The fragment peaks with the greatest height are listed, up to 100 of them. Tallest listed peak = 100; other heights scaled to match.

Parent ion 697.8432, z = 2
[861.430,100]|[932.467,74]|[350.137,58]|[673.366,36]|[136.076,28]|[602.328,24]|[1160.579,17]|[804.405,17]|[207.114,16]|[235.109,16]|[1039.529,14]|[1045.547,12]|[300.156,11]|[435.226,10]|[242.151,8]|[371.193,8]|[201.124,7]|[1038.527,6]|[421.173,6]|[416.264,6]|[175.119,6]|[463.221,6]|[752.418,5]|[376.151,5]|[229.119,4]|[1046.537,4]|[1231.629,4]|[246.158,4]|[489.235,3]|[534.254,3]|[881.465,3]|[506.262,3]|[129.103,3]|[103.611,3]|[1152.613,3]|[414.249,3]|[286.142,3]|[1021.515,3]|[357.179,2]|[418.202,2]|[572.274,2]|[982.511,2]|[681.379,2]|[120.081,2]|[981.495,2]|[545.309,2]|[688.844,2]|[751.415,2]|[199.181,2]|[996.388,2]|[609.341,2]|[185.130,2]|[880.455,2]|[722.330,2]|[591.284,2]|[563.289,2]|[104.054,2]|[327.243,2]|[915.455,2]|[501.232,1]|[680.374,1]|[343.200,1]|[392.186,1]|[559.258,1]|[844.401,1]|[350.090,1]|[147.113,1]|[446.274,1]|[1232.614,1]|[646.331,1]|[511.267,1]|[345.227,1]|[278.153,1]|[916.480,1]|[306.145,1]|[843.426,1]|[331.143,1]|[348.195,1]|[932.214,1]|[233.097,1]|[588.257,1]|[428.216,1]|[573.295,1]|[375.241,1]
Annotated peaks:
175.119 y1 +R
246.158 y2 +A
345.227 y3 +V
416.264 y4 +A
545.309 y5 +E
602.328 y6 +G
673.366 y7 +A
804.405 y8 +M
861.430 y9 +G
932.467 y10 +A
1045.547 y11 +L
1160.579 y12 +D
1231.629 y13 +A
235.109 b2 +YA
350.137 b3 +D
463.221 b4 +L
534.254 b5 +A
591.284 b6 +G
722.330 b7 +M
843.426 y9-H2O
844.401 y9-NH3
572.274 y12-NH3++
207.114 a2
435.226 a4
506.262 a5
563.289 a6
688.844 p-H2O++
185.130 int LA
201.124 int DL-CO
229.119 int DL
242.151 int LAG
300.156 int ADL
331.143 int AGMA
357.179 int DLAG
371.193 int ADLA
104.054 immonium M
136.076 immonium Y
Proposed peptides:
1) YADLAGMAGEAVAR - 0.99
Modifications: none | Monoisotopic mass: 1393.6660 Da | Protein match: 3-methyl-2-oxobutanoate hydroxymethyltransferase (panB, Q729A6) | Residues: 251-264 | Measured neutral mass: 1393.672 Da | Stretches of unproven order: none

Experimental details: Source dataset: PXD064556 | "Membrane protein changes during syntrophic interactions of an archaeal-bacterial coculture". The study covers Nitratidesulfovibrio vulgaris str. Hildenborough and Methanococcus maripaludis S2. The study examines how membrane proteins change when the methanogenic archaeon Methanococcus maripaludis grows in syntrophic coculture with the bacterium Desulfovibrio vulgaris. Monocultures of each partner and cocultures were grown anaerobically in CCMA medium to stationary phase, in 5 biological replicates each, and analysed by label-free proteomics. The sample: material: whole cells; medium: CCMA medium, anaerobic, 37 °C; time: stationary phase. Enzyme used for proteolysis: trypsin. These are HCD spectra acquired on Orbitrap Exploris 480.